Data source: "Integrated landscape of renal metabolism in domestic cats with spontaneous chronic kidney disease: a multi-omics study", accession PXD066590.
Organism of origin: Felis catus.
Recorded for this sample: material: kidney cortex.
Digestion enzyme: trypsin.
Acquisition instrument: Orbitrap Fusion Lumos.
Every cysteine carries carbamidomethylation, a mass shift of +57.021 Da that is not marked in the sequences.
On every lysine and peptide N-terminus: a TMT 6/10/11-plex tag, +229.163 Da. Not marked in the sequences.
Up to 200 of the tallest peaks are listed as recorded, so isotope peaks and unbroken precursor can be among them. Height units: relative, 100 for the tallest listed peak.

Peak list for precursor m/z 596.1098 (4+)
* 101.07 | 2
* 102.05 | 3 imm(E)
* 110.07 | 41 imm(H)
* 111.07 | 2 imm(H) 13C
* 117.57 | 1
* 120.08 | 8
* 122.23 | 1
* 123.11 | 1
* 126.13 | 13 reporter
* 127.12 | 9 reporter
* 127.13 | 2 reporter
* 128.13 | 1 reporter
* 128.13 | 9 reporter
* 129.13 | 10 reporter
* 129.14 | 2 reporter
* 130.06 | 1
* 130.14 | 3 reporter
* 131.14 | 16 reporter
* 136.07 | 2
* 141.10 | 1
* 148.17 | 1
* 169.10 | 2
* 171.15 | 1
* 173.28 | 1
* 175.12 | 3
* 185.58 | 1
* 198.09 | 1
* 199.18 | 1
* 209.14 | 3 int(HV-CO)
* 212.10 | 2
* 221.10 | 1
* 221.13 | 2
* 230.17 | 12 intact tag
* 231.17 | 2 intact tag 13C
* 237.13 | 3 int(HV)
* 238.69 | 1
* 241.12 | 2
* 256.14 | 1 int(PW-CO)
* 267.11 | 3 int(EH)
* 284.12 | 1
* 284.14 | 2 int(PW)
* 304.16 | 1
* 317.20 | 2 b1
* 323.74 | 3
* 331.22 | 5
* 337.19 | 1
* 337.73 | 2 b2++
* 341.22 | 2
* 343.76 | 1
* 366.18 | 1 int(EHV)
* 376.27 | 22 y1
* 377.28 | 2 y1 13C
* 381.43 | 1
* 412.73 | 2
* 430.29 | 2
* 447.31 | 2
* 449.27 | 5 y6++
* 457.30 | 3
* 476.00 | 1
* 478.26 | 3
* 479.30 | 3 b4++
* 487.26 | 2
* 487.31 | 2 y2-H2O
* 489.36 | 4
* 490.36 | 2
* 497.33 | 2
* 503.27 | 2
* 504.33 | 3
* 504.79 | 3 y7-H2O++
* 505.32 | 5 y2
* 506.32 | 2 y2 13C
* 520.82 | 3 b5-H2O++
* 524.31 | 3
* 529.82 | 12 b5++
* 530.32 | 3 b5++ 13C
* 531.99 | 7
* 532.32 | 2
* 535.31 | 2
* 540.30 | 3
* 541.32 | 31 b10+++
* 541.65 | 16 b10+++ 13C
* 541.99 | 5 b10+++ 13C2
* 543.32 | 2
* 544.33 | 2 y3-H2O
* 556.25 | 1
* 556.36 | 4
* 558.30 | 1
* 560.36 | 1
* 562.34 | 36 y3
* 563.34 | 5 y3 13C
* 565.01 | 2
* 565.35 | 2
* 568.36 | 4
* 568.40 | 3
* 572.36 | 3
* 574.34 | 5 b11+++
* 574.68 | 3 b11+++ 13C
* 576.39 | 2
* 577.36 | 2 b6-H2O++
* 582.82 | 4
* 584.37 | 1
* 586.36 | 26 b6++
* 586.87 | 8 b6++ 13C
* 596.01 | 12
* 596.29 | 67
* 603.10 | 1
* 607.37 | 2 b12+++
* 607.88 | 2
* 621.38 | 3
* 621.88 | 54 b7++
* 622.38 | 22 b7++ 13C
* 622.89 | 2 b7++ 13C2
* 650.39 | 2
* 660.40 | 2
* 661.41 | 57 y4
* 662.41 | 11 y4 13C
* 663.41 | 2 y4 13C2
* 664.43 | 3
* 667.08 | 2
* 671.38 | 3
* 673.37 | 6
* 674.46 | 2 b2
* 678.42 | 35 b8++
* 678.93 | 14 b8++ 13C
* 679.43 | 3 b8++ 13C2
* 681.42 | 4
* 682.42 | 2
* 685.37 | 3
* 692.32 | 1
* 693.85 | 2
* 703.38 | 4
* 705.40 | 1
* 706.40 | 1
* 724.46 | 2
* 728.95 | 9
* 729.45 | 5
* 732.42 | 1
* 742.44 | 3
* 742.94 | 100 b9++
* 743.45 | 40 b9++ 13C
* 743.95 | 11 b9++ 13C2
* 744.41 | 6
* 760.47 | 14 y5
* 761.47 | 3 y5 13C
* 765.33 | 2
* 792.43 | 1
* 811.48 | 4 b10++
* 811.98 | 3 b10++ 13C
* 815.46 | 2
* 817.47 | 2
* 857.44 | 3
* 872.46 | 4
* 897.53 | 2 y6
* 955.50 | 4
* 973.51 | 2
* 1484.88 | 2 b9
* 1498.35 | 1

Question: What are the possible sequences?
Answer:
1) SKPWTLALEHVVGEK (confidence 0.99)

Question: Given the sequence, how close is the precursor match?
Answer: The error is +0.6 ppm relative to the theoretical m/z of 596.1095.